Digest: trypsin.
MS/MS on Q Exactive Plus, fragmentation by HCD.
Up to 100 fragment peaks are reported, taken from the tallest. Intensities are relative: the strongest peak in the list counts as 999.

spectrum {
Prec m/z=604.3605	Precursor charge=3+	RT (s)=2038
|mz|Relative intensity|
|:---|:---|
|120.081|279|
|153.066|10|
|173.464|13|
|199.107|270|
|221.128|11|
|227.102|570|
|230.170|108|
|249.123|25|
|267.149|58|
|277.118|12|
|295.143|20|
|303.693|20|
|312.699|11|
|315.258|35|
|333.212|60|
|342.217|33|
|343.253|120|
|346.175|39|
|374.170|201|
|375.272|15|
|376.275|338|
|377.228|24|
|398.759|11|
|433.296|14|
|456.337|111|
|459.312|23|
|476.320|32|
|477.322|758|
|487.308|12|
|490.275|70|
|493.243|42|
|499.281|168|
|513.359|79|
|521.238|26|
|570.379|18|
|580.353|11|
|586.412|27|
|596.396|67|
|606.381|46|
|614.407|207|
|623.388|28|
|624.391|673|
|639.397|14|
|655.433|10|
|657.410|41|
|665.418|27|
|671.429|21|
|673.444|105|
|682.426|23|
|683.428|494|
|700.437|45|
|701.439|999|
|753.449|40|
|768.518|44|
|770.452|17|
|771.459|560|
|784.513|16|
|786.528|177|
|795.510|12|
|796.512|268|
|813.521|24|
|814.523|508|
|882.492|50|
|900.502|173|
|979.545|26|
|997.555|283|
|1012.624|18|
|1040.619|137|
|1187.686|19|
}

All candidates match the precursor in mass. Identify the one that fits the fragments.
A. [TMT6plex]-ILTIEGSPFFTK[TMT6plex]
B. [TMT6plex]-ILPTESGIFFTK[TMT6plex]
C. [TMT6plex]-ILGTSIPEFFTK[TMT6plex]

Choose C, [TMT6plex]-ILGTSIPEFFTK[TMT6plex].

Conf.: secure, 99%
Peak labels:
701.439,b5
477.322,y2
624.391,y3
227.102,int(PE)
771.459,y4
814.523,b6
683.428,b5-H2O
376.275,y1
997.555,y6
120.081,imm(F)
199.107,int(PE-CO)
796.512,b6-H2O
614.407,b4
374.170,int(PEF)
786.528,a6
900.502,y5
499.281,y6++
1040.619,b8
343.253,b1
456.337,b2
230.170,whole tag
673.444,a5
513.359,b3
490.275,y6-H2O++
596.396,b4-H2O
267.149,int(FF-CO)
882.492,y5-H2O
606.381,y3-H2O
753.449,y4-H2O
315.258,a1
586.412,a4
979.545,y6-H2O
521.238,int(PEFF)
249.123,int(FT)
377.228,y4-H2O++
459.312,y2-H2O
303.693,y3-H2O++
295.143,int(FF)
1187.686,b9
1012.624,a8
277.118,int(EF)
221.128,int(FT-CO)
312.699,y3++